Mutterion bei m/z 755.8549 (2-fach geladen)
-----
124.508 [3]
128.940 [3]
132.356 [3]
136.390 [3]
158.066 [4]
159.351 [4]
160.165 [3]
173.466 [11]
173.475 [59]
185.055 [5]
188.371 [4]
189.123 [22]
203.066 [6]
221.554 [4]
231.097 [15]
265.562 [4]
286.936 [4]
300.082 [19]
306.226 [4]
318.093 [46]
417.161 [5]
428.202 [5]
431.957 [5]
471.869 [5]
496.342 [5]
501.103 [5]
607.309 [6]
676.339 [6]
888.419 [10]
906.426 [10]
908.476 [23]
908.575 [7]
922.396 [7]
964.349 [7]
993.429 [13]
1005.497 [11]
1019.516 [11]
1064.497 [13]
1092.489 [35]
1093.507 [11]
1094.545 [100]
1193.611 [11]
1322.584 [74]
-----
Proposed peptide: DSDVGEYRAVTELG (confident, 99%)
Mods: none | Chemical formula: C63H99N17O26 | Theoretical neutral mass: 1509.6947 Da | Precursor error: +0.4 ppm | Matched intensity: 66% | Observed mass: 1509.695 Da | Order not shown by the fragments: D1-S2, G5-E6, Y7-R8, T11-E12, L13-G14
Peak assignments: 189.123 [y(2)], 908.476 [y(8)], 1094.545 [y(10)], 1193.611 [y(11)], 203.066 [b(2)], 318.093 [b(3)], 417.161 [b(4)], 922.396 [b(8)], 993.429 [b(9)], 1092.489 [b(10)], 1322.584 [b(12)], 1019.516 [y(9)-H2O], 185.055 [b(2)-H2O], 300.082 [b(3)-H2O], 1064.497 [a(10)], 231.097 [internal TE]

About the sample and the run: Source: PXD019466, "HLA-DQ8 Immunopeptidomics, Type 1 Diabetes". The specimen is from Homo sapiens. Conditions of this sample: material: B lymphoblastoid cells (EBV-transformed), HLA-DQ8 immunopurified peptides; extract: anti-HLA-DQ immunoaffinity, acid elution. These are peptides measured without any protease digest. Data acquired on Orbitrap Fusion.